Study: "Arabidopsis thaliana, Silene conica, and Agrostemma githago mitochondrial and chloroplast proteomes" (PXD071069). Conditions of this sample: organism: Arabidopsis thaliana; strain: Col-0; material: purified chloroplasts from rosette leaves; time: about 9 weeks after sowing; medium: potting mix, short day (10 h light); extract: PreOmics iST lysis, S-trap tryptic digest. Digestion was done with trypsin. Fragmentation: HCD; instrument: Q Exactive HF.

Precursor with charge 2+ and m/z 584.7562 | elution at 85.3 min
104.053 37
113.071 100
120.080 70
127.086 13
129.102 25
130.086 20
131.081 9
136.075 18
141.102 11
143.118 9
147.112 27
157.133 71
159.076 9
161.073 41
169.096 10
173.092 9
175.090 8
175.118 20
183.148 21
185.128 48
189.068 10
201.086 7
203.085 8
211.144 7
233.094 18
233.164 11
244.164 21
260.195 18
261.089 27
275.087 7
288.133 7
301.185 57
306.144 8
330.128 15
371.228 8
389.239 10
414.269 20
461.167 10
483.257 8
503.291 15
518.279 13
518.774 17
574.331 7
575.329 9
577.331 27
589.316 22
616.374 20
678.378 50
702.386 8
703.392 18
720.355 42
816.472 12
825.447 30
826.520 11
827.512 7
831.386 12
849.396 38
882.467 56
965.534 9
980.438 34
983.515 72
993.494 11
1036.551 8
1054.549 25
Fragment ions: immonium M (104.053), y1-H2O (129.102), y1-NH3 (130.086), y1 (147.112), a2 (161.073), b2 (189.068), y2 (260.195), int(AEE) (330.128), y3-H2O (371.228), y3 (389.239), int(EMAE) (461.167), y4 (518.279), y5 (589.316), y6 (720.355), y7-H2O (831.386), y7 (849.396), y8 (980.438)
Proposed sequence: GMMEMAEELK - 0.99
Calculated mass: 1167.4974 Da
Backbone bonds with an ion: 8 of 9